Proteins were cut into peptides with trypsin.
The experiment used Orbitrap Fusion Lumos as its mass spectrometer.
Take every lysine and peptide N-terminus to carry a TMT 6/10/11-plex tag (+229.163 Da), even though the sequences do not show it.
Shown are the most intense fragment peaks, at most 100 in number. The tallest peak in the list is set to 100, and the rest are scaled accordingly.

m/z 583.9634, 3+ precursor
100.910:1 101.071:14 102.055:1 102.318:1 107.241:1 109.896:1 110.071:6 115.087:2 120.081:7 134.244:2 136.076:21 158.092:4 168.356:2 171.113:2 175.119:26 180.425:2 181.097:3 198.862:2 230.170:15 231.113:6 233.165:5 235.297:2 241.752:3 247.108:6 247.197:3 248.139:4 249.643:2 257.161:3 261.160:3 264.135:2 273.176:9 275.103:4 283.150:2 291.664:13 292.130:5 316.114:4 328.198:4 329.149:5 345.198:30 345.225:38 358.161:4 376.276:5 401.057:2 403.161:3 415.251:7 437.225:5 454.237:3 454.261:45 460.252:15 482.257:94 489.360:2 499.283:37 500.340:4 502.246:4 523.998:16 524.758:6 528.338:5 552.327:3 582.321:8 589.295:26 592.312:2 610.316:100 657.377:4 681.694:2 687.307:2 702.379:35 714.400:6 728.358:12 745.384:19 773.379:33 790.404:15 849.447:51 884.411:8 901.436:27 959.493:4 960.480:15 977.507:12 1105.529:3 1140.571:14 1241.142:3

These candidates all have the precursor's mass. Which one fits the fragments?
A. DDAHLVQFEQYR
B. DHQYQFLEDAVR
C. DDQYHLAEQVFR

The answer is B.

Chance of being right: 99%
Fragment matches:
* 175.12 = y1
* 345.23 = y3
* 460.25 = y4
* 589.30 = y5
* 702.38 = y6
* 849.45 = y7
* 977.51 = y8
* 1140.57 = y9
* 345.20 = b1
* 482.26 = b2
* 610.32 = b3
* 773.38 = b4
* 901.44 = b5
* 524.76 = b6^2+
* 158.09 = y1-17
* 257.16 = y2-17
* 328.20 = y3-17
* 959.49 = y8-18
* 960.48 = y8-17
* 884.41 = b5-17
* 454.26 = a2
* 582.32 = a3
* 745.38 = a4
* 171.11 = int AV
* 233.17 = int FL-28
* 261.16 = int FL
* 264.14 = int QY-28
* 292.13 = int QY
* 316.11 = int EDA
* 358.16 = int LED
* 101.07 = immonium Q
* 102.06 = immonium E
* 110.07 = immonium H
* 120.08 = immonium F
* 136.08 = immonium Y
* 230.17 = intact tag